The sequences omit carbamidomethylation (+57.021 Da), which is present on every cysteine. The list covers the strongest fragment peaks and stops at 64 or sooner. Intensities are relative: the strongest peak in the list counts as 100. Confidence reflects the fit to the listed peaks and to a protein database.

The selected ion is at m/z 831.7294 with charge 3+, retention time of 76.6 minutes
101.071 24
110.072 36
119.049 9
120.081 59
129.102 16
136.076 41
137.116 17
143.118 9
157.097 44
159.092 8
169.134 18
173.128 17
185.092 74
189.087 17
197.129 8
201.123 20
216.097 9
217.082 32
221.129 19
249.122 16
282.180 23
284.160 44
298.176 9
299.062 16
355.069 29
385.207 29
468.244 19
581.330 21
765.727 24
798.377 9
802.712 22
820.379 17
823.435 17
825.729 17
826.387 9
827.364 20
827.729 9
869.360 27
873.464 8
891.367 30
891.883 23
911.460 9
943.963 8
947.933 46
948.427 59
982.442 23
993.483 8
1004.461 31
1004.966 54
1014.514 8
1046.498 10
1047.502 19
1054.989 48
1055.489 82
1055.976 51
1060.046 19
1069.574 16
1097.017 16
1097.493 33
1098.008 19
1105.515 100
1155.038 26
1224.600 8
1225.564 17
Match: SPVTTLLECMHKLGN[Deamidated]SCEFRL
Conf.: 0.90
Other possibilities: n/a
Calculated monoisotopic mass: 2492.1862 Da
Precursor error: -7.9 ppm
Matched intensity: 51%
From protein: Double-stranded RNA-specific adenosine deaminase (ADAR, P55265)
Position in protein: 614-634
Precursor neutral mass: 2492.166 Da
Annotated peaks: 1224.60 = y10, 947.93 = y15^2+, 1004.46 = y16^2+, 1054.99 = y17^2+, 1105.52 = y18^2+, 1155.04 = y19^2+, 185.09 = b2, 284.16 = b3, 385.21 = b4, 1046.50 = y17-NH3^2+, 1097.02 = y18-NH3^2+, 468.24 = b5-H2O, 581.33 = b6-H2O, 157.10 = a2, 825.73 = precursor-H2O^3+, 298.18 = internal PVT, 110.07 = immonium H, 120.08 = immonium F, 948.43 = y15^2+ isotope, 1004.97 = y16^2+ isotope, 1055.49 = y17^2+ isotope

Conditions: Derived from Homo sapiens. The experiment used HCD for fragmentation.